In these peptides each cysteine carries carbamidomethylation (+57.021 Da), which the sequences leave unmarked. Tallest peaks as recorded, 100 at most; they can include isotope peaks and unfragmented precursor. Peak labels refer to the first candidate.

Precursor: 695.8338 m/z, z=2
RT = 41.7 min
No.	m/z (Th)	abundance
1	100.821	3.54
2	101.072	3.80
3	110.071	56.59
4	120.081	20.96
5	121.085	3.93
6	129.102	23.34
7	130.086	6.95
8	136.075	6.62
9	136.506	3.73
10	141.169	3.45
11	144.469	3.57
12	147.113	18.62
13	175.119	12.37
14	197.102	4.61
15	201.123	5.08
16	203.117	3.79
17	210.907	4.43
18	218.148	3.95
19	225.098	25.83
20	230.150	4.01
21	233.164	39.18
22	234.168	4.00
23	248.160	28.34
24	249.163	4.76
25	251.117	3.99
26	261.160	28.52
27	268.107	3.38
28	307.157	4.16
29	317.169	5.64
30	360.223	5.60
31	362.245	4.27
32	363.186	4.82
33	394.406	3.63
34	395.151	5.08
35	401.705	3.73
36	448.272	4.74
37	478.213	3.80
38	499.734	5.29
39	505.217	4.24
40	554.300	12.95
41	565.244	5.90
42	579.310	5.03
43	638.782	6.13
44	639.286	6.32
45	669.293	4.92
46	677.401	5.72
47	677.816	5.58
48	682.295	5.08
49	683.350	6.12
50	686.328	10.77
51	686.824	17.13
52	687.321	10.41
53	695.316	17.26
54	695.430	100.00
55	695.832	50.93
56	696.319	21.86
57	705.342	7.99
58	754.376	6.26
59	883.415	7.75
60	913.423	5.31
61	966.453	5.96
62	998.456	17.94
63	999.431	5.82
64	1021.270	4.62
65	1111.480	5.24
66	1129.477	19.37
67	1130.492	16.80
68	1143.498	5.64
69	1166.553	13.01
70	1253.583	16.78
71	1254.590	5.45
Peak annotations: 147.11 -> y(1), 248.16 -> y(2), 363.19 -> y(3), 478.21 -> y(4), 705.34 -> y(6), 966.45 -> y(8), 1166.55 -> y(10), 1253.58 -> y(11), 225.10 -> b(2), 686.33 -> b(6), 1143.50 -> b(10), 129.10 -> y(1)-H2O, 130.09 -> y(1)-NH3, 230.15 -> y(2)-H2O, 669.29 -> b(6)-NH3, 197.10 -> a(2), 686.82 -> parent-H2O^2+, 695.83 -> parent^2+, 201.12 -> int SL, 101.07 -> immonium Q, 110.07 -> immonium H, 120.08 -> immonium F, 121.09 -> immonium F iso1, 249.16 -> y(2) iso1, 687.32 -> parent-H2O^2+ iso1, 1254.59 -> y(11) iso1
Putative peptide: HSSLNFVQDDTK
Probability: 0.99
Modifications: none
Formula: C59H91N17O22
Theoretical neutral mass: 1389.6525 Da
Cleavages seen: 8 of 11
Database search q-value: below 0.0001
From protein: Alpha-mannosidase (AXG93_669s1110, A0A176WC57)
Location: 1137-1148
Protein's organism: Marchantia polymorpha
Precursor neutral mass: 1389.653 Da
Order not shown by the fragments: S3-L4, N5-F6, V7-Q8
Probable second peptide in the scan: IFMDEAEGHAAAK, 2+, precursor 695.33. Ions: 218.15 -> y(2), 261.16 -> b(2), 360.22 -> y(4), 554.30 -> y(6), 683.35 -> y(7), 998.46 -> y(10)

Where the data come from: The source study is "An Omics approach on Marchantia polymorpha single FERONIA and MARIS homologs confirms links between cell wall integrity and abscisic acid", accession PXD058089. Species of origin: Marchantia polymorpha. Conditions of this sample: run type: fraction series; material: thallus with rhizoids; pooled conditions: Tak-1, Tak-2, Mpfer-1, Mpmri-1; extract: strong cation exchange fractionation; fraction: SCX fraction 8. Proteolytic enzyme: trypsin. The spectra come from Q Exactive Plus, and fragmentation was by HCD.